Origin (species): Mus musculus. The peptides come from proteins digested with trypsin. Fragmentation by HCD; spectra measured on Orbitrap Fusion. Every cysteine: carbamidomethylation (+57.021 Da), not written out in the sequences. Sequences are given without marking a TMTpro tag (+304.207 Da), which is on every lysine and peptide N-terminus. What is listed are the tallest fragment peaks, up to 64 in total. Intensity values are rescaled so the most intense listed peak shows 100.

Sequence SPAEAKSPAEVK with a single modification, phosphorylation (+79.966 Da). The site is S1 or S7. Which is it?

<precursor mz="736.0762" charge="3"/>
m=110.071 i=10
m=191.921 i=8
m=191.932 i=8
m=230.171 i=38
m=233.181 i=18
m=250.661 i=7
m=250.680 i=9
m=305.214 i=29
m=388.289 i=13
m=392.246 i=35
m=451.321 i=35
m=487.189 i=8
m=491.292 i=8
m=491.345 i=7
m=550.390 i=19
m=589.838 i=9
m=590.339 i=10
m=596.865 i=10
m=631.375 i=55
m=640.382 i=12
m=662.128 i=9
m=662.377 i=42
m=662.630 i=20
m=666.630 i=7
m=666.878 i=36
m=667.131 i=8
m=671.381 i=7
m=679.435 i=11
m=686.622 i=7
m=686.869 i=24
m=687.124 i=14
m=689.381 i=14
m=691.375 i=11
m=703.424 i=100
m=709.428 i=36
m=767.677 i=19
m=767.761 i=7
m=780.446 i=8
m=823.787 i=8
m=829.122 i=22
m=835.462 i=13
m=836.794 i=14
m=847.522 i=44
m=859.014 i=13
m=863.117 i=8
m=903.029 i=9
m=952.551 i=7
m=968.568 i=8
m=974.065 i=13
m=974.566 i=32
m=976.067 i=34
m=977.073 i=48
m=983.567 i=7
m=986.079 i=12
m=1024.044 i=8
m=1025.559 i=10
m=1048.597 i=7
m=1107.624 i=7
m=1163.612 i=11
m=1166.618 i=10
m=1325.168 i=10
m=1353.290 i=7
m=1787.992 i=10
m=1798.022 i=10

There is a fit between b1 at 392.246, b6++ at 596.865 and b4 at 689.381 and S7, and none between b1 at 392.246, b6++ at 596.865 and b4 at 689.381 and S1. Modified at S7: SPAEAKS(+79.97)PAEVK.

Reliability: highly likely
What each peak is:
305.21 tag ion
392.25 b1
451.32 y1
550.39 y2
596.87 b6++
631.38 b7-H3PO4++
679.44 y3
689.38 b4
703.42 p-H3PO4+++
847.52 y5
859.01 y11-H3PO4++